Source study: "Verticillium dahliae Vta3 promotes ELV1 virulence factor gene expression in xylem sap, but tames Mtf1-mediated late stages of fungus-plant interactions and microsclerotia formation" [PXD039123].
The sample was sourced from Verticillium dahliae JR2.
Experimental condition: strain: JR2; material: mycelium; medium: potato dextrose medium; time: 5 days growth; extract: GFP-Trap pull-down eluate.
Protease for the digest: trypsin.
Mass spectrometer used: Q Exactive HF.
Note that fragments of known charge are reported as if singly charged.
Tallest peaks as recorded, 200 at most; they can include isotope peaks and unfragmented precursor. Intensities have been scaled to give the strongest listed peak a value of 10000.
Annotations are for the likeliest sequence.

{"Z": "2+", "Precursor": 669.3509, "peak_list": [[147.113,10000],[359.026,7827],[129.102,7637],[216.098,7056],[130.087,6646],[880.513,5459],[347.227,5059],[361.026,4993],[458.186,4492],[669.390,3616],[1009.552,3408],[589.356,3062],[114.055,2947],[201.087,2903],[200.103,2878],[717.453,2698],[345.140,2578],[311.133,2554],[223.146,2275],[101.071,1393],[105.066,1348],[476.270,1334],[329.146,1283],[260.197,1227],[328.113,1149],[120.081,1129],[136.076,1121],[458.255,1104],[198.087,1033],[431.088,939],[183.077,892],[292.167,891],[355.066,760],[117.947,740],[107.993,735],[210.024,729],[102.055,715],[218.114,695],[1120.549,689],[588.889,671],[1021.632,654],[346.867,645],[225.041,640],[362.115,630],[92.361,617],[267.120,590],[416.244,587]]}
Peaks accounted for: imm. Q = 101.071, imm. E = 102.055, b1 = 114.055, y1-H2O = 129.102, y1-NH3 = 130.087, imm. Y = 136.076, y1 = 147.113, b2-H2O = 183.077, int(SQ-H2O) = 198.087, b2 = 201.087, int(SQ) = 216.098, y2 = 260.197, int(YK) = 292.167, b3-H2O = 311.133, b3 = 329.146, int(SQE) = 345.140, y3 = 347.227, b4 = 458.186, y4-H2O = 458.255, y4 = 476.270, y5 = 589.356, y6 = 717.453, y7 = 880.513, y8 = 1009.552
Rank 1: [+42.0106]-ASQEYKLESIK (0.99)
Modified residues: acetylation on the N-terminus | Chemical formula: C59H96N14O21 | Monoisotopic mass: 1336.6874 Da | Mass error: -0.1 ppm | Measured neutral mass: 1336.687 Da